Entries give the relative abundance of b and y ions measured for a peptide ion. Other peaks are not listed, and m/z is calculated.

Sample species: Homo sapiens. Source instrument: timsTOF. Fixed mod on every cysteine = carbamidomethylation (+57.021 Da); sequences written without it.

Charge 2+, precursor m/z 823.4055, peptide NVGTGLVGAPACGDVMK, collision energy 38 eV
214.119(44.90) = b2+;372.188(48.29) = b4+;377.222(54.54) = y3+;429.209(47.73) = b5+;542.293(100.00) = b6+;549.270(79.54) = y5+;641.362(54.54) = b7+;698.383(38.06) = b8+;709.301(31.81) = y6+;769.420(36.94) = b9+
780.338(48.85) = y7+;877.391(93.16) = y8+;948.428(21.02) = y9+;1005.449(48.29) = y10+;1097.541(28.42) = b12+;1104.518(38.06) = y11+;1217.602(44.90) = y12+;1269.589(33.52) = b14+;1274.623(21.02) = y13+;1375.671(35.79) = y14+
1432.692(18.18) = y15+

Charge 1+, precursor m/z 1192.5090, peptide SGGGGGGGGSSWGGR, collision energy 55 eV
631.243(31.25) = b10+;649.305(43.75) = y6+;706.327(89.60) = y7+;718.275(73.97) = b11+;820.370(100.00) = y9+;904.354(26.05) = b12+;1048.455(50.00) = y13+

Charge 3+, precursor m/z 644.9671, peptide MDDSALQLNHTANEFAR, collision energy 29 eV
247.075(47.68) = b2+;362.102(32.57) = b3+;449.134(70.95) = b4+;473.230(52.34) = y8++;520.171(47.68) = b5+;530.252(62.21) = y9++;586.794(59.33) = y10++;613.777(29.08) = b11++;633.255(22.67) = b6+;636.310(26.73) = y5+
650.823(72.07) = y11++;707.347(44.78) = y6+;707.365(70.36) = y12++;742.884(100.00) = y13++;761.313(38.96) = b7+;786.400(62.21) = y14++;808.395(90.14) = y7+;843.913(70.36) = y15++;901.427(65.67) = y16++;945.454(45.34) = y8+
988.440(34.30) = b9+;1059.497(55.81) = y9+;1172.581(27.32) = y10+;1413.723(26.73) = y12+